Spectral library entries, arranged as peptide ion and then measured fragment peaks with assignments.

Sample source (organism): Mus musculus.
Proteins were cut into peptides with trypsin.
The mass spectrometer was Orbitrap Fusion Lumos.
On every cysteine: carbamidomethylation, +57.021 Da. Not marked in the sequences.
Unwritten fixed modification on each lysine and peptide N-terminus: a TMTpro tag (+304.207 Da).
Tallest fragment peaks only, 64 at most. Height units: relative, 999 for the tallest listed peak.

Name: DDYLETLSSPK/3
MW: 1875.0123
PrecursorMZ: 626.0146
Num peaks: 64
101.071 90
102.056 207 immonium E
110.072 502
110.514 57
120.082 228
136.076 324 immonium Y
136.584 59
145.061 55
158.093 62
167.083 83
175.120 206
183.150 107
187.145 111
195.113 63
211.147 70
212.103 120
213.088 93
219.119 63
228.170 85
230.172 224
240.099 82
258.109 73
274.692 227 y2²⁺
288.203 92
305.217 267 tag ion
322.707 67
376.256 84
388.291 203
418.295 67
451.322 432 y1
456.297 65
499.302 71
533.320 122 y7²⁺
535.270 469 b2
548.374 694 y2
564.820 66
596.366 127
598.391 80
600.344 112
635.419 83
636.338 348
656.890 74
657.391 77
674.349 268
686.427 72
693.406 166
697.338 66
698.335 999 b3
722.441 160 y4
730.421 116
749.421 309
781.639 61
783.427 81 a4
790.461 313
811.417 618 b4
912.476 68
940.448 289 b5
941.469 84
1009.925 64
1023.499 202 b6-H2O
1041.518 136 b6
1095.573 104
1096.579 147
1654.744 58
Chance of being right: 99%

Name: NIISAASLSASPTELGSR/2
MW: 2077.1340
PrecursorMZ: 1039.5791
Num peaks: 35
110.072 999
116.307 136
148.318 155
166.792 141
223.534 141
230.170 296
305.216 398 tag ion
323.224 213
332.809 151
343.021 132
419.260 818 b1
432.260 387 y4
451.321 226
504.351 321 a2
532.346 584 b2
537.301 193
616.303 193
636.372 265
645.430 356 b3
707.412 854
732.463 278 b4
759.405 305 y7
844.467 271
874.546 294 b6
1004.505 228 y10
1204.629 342 y12
1275.656 225 y13
1346.684 224
1433.737 653 y15
1495.402 168
1523.757 173
1546.822 371 y16
1906.081 181
1923.043 458
2059.303 176
Chance of being right: 99%

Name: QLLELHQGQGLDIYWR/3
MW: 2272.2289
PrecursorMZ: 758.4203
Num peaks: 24
110.072 999 immonium H
110.081 83
136.077 60 immonium Y
158.093 59 y1-NH3
159.093 102 immonium W
175.120 248 y1
230.172 74
266.126 68 internal HQ
305.215 77 tag ion
361.202 73 y2
433.275 247 b1
451.327 73
524.264 90 y3
546.363 223 b2
637.347 243 y4
659.445 214 b3
752.382 70 y5
788.492 573 b4
901.581 242 b5
922.486 147 y7
1107.564 297 y9
1160.009 77
1218.596 120 y10-NH3
1235.620 137 y10
Chance of being right: 99%

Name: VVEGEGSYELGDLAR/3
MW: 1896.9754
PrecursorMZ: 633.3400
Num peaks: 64
102.055 354 immonium E
120.081 49
136.076 999 immonium Y
158.093 70 y1-NH3
159.077 45 internal EG-CO
169.062 52 internal EG-H2O
173.130 106
175.120 283 y1
187.072 149 internal EG
199.108 73
201.124 69
213.089 69
217.135 105
223.108 101 internal SY-CO
227.103 128
229.129 67 y2-NH3
230.171 155
245.130 46
246.158 44 y2
251.105 46 internal SY
265.120 69 internal YE-CO
286.141 117 internal VEG
293.116 64 internal YE
305.216 179 tag ion
322.174 50
328.151 90
359.242 327 y3
360.157 125
376.293 150 a1
404.285 525 b1
429.179 50
434.264 51
451.322 149
474.272 52 y4
491.280 42
503.354 433 b2
519.315 42
520.315 164
531.291 476 y5
604.365 461
614.388 51 b3-H2O
644.375 435 y6
651.304 80
671.411 43 b4-H2O
689.421 353 b4
690.437 79
717.451 187
734.352 65
752.360 115
755.411 104 y7-H2O
773.419 375 y7
790.464 46 a5
818.462 163 b5
851.433 43
871.502 51
872.008 80
875.479 126 b6
934.534 62
936.480 150 y8
938.467 54
944.504 226 b7-H2O
962.518 155 b7
1080.543 96 y10
1586.907 46
Chance of being right: 90%

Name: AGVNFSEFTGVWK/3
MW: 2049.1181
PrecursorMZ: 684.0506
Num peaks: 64
102.055 128 immonium E
110.072 176
120.081 999 immonium F
136.076 128
149.046 52
159.077 34 internal TG
159.093 119 immonium W
167.056 29
175.120 44
199.072 48 internal SE-H2O
217.082 47 internal SE
221.086 63
225.044 68
230.172 146
231.114 65 internal FT-H2O
239.096 53
249.124 47 internal FT
259.110 38
266.677 49
285.013 36
288.135 42
299.063 44
305.215 110 tag ion
310.692 67 y2-NH3²⁺
314.116 36
323.228 47
323.697 39
331.142 54
341.020 61
346.141 31
355.073 104
359.030 243
376.249 105 b1
397.234 68
418.301 36
423.231 81
429.090 50
431.742 128
433.275 232 b2
440.753 42
451.322 539 y1
496.267 43
504.352 53 a3
517.366 29
522.362 29
532.344 329 b3
564.408 35
618.388 68 a4
619.381 49
637.402 547 y2
646.386 739 b4
687.482 30
731.463 33
732.464 44
736.471 46 y3
765.464 70
793.468 265
862.476 98 b6-H2O
880.483 110 b6
894.542 34 y5
981.543 37 a7
991.510 43
1009.536 201 b7
1101.450 40
Chance of being right: 99%